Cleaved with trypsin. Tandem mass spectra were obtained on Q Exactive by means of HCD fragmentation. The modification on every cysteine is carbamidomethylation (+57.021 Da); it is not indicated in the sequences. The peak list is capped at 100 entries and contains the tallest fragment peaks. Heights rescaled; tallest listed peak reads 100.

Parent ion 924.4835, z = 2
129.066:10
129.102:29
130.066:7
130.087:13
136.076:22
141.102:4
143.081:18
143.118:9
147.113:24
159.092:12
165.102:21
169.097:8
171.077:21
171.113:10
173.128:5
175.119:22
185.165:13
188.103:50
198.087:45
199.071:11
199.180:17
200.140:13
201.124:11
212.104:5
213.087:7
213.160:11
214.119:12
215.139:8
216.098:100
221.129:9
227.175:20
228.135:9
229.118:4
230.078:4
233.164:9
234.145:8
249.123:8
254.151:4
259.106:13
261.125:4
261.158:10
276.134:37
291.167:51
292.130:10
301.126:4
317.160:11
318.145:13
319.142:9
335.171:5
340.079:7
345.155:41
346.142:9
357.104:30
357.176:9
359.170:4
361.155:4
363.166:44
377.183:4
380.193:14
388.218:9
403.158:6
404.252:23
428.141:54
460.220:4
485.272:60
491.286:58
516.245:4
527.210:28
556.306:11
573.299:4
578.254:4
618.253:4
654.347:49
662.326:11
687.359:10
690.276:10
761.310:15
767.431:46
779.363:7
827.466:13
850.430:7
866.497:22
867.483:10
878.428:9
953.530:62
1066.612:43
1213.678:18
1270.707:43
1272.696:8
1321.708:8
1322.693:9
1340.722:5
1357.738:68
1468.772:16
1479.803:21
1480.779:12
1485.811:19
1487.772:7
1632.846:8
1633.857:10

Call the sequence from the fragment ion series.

Precursor record: m/z 924.4835 | charge 2+ | neutral mass 1846.952 Da.

y-ion ladder, read starting at the C-terminus, from H2O plus a proton (19.018):
y1 147.113: +128.095 = K
y2 234.145: +87.032 = S
y3 291.167: +57.022 = G
y4 404.252: +113.085 = L/I
y5 491.286: +87.034 = S
y6 654.347: +163.061 = Y
y7 767.431: +113.084 = L/I
y8 866.497: +99.066 = V
y9 953.530: +87.033 = S
y10 1066.612: +113.082 = L/I
y11 1213.678: +147.066 = F
y12 1270.707: +57.029 = G
y13 1357.738: +87.031 = S
Interval from the last y ion to the full peptide (MH+): 490.22 = a gap (residues unknown)

b series, reading in from the N-terminus, initial value a proton (1.007):
b2 216.098: +215.091 = a gap (could be N + T, or Q + S, in either order)
b3 363.166: +147.068 = F
b5 578.254: +215.088 = a gap (could be N + T, or Q + S, in either order)

The complement of y 1357.738 lies 128.06 from b 363.166: Q

Together the steps give <gap 215.091>FQSGFLSVLYSLGSK, with each open stretch written as its mass. Read L as L or I.

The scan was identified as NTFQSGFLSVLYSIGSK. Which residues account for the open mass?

The gap of 215.091 is NT, calculated 215.091.
Peptide mass: 1846.947 Da (calculated).

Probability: 99%
Peak annotations: 129.10: y1-H2O, 130.09: y1-NH3, 136.08: Imm-Y, 143.12: int IG-CO, 147.11: y1, 171.11: int IG, 173.13: int LS-CO, 185.17: int VL-CO, 188.10: a2, 198.09: b2-H2O, 199.07: b2-NH3, 201.12: int LS, 213.16: int VL, 216.10: b2, 221.13: int TF-CO, 233.16: int FL-CO, 234.15: y2, 249.12: int TF, 261.16: int FL, 276.13: int FQ, 291.17: y3, 292.13: int SGF, 335.17: a3, 345.16: b3-H2O, 346.14: b3-NH3, 359.17: int TFQ-H2O, 363.17: b3, 377.18: int TFQ, 404.25: y4, 491.29: y5, 578.25: b5, 618.25: b6-NH3, 654.35: y6, 767.43: y7, 866.50: y8, 953.53: y9, 1066.61: y10, 1213.68: y11, 1270.71: y12, 1340.72: y13-NH3, 1357.74: y13, 1468.77: y14-NH3